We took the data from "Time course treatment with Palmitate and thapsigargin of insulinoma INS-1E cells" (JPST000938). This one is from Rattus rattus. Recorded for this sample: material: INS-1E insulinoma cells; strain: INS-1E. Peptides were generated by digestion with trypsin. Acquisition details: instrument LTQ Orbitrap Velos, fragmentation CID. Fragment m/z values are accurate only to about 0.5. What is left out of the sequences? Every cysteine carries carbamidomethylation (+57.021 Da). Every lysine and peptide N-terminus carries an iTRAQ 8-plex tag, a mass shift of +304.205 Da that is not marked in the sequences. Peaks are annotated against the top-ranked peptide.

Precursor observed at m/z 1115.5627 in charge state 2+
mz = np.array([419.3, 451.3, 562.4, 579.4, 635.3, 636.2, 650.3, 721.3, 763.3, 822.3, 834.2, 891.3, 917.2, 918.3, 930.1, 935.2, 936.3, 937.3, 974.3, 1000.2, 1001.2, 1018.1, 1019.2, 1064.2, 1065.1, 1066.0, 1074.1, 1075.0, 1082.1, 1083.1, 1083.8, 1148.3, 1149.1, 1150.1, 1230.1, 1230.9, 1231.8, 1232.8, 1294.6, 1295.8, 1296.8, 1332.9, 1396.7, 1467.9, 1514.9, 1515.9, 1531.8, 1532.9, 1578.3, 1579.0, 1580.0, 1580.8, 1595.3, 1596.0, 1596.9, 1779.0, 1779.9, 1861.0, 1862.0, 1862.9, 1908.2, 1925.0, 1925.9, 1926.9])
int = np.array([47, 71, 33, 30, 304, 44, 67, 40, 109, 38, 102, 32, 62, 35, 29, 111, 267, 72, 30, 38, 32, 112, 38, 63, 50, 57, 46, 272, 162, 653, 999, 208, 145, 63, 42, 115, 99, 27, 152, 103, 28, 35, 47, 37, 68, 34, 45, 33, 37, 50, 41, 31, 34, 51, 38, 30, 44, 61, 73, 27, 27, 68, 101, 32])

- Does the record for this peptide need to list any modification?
  Yes. Modification list: oxidation on M7.

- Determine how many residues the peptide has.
  15 residues.

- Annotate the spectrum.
  419.3 [b1]; 451.3 [y1]; 579.4 [y2]; 635.3 [b3]; 636.2 [b3 isotope]; 650.3 [y3]; 721.3 [y4]; 763.3 [b4]; 822.3 [y5]; 834.2 [b5]; 917.2 [b6-H2O]; 935.2 [b6]; 936.3 [y6]; 937.3 [y6 isotope]; 1082.1 [b7]; 1148.3 [y8]; 1149.1 [y8 isotope]; 1294.6 [b9]; 1295.8 [b9 isotope]; 1396.7 [y10]

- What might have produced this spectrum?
  NTDQATM[+15.9949]PDNTAAQK - 0.99

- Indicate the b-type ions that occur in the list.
  b1, b3, b4, b5, b6, b7 and b9.

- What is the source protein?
  Myosin heavy chain 14 (Myh14, A0A8I6A9A3, Rattus norvegicus), residues 389 to 403.

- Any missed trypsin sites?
  It has none.